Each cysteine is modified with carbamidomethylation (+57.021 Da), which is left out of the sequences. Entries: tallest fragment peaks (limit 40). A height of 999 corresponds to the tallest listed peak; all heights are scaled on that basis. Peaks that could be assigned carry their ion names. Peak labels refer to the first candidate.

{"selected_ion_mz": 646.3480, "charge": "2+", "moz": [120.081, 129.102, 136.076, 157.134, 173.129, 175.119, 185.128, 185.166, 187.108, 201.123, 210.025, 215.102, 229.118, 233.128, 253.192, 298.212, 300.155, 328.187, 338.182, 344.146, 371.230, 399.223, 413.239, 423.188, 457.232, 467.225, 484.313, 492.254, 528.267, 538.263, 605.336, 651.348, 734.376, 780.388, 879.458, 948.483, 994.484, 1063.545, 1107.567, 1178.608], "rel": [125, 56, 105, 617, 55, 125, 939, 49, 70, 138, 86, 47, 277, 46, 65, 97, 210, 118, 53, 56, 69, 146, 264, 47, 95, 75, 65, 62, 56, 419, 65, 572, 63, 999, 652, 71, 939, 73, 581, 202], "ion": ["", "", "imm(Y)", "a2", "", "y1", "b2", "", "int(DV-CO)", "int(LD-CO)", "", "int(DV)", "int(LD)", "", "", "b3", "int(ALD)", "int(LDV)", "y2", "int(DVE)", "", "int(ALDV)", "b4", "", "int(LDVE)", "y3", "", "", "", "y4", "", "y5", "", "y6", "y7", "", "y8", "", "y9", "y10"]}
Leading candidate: LALDVEIAT(fo)YR (0.90)
Molecular formula: C58H94N14O19 | Theoretical neutral mass: 1290.6820 Da | Error: -0.4 ppm | Share of listed intensity explained: 88% | Bonds covered: 10 of 10 | Neutral mass: 1290.681 Da | Order taken from the database: none

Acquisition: The origin of the sample is Arabidopsis thaliana. The sample: strain: Col-0; material: root; treatment: biotin 150 µM, 1 h; extract: streptavidin pull-down of biotinylated proteins. The protease used was trypsin. Spectrometer: Q Exactive HF. Fragment m/z values are singly charged equivalents where a charge could be assigned, and as recorded otherwise.